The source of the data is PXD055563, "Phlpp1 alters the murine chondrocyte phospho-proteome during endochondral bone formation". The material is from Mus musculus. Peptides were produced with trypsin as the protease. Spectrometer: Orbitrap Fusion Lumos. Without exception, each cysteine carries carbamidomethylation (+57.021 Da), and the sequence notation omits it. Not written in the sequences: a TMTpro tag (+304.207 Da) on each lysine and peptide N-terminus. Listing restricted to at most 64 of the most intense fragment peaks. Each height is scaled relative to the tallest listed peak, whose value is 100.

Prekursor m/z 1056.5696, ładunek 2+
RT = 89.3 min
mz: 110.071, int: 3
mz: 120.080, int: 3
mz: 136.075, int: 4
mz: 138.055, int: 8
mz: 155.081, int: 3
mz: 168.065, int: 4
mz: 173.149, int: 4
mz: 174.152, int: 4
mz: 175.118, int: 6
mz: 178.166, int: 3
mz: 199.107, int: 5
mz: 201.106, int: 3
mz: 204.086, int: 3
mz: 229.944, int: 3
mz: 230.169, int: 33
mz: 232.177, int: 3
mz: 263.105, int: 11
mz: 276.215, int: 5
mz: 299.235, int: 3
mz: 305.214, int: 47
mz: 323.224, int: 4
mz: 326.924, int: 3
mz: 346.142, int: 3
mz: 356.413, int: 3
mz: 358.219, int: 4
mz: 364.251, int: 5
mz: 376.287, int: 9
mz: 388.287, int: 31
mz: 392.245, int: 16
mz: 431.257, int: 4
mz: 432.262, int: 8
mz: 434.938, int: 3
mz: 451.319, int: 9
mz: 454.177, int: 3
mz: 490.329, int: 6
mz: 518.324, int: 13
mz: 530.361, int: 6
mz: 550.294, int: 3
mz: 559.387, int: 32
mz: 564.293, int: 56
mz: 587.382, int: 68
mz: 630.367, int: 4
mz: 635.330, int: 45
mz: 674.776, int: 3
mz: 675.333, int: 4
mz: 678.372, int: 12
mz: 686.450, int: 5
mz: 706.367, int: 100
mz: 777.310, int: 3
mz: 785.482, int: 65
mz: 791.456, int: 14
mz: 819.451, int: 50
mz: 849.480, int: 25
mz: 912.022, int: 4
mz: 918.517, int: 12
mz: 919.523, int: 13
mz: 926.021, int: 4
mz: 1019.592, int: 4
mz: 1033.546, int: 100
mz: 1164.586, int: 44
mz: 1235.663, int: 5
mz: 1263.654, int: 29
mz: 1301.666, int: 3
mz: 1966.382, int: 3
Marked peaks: 263.105 (y2 +P(ox)M), 849.480 (y5 +PGK), 392.245 (b1 +S), 564.293 (b3 +GD), 635.330 (b4 +A), 706.367 (b5 +A), 819.451 (b6 +I), 918.517 (b7 +V), 1033.546 (b8 +D), 1164.586 (b9 +M), 1263.654 (b10 +V), 431.257 (b2-H2O), 364.251 (a1), 678.372 (a5), 791.456 (a6), 1235.663 (a10), 155.081 (internal-PG), 346.142 (internal-VDM), 490.329 (internal-GK), 587.382 (internal-PGK), 686.450 (internal-VPGK), 305.214 (tag ion), 919.523 (b7+i)
Putative peptide: SGDAAIVDMVPGKP(ox)M
Confidence: moderate, 75%
Close rivals: SGDAAIVDMVP(ox)GKPM - very weak, 25%
The site of the modification is ambiguous.
From protein: Elongation factor 1-alpha 1 (Eef1a1, P10126) | Protein positions: 396-410 | Organism: Mus musculus